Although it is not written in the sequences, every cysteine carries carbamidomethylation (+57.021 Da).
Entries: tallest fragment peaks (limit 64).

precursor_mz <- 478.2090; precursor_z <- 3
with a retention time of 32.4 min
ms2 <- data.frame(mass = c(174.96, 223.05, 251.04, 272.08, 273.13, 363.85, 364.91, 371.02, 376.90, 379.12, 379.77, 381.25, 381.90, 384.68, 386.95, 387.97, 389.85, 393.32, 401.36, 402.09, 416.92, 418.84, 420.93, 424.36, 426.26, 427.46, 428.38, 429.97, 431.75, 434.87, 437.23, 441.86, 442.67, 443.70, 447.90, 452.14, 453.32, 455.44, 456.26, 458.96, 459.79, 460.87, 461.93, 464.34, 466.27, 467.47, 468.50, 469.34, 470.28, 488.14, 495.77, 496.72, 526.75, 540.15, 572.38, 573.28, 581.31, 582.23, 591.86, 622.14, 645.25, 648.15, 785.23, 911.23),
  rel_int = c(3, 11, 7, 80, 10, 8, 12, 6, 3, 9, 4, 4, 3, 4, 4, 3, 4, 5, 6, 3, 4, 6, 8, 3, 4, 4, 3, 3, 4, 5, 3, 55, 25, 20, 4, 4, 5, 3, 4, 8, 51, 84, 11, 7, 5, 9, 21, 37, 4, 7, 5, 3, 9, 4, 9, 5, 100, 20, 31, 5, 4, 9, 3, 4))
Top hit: SYKDQYCTDPR
Confidence: confident, 99%
Mods: only the fixed ones | Molecular formula: C60H89N17O22S | Explained intensity: 34% | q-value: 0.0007 | Protein match: Single domain-containing protein (PMACD_LOCUS25, A0A821KSQ4) | Residues: 19-29 | Neutral mass: 1431.605 Da | Order taken from the database: S1-Y2, D4-Q5, T8-D9
Peak labels:
y1: 174.96
a2: 223.05
b2: 251.04
y2: 272.08
b3: 379.12
y4: 488.14
b9-18(2+): 572.38
b9(2+): 581.31
y9(2+): 591.86
b5: 622.14
y5: 648.15
b6: 785.23

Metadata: Biological source: Pieris rapae rapae. The study characterizes the sperm proteome of the Cabbage White butterfly, comparing fertilizing eupyrene sperm with anucleate apyrene sperm. Sperm morphs were separated by panning from wild-caught adult males, pooled three males per biological replicate (six per morph), and analyzed label-free with technical replicates. Sample details: health: wild-caught adult male. Protease for the digest: trypsin. Note that the data were acquired on Orbitrap Fusion Lumos with CID fragmentation. Fragment tolerance: 0.5 m/z.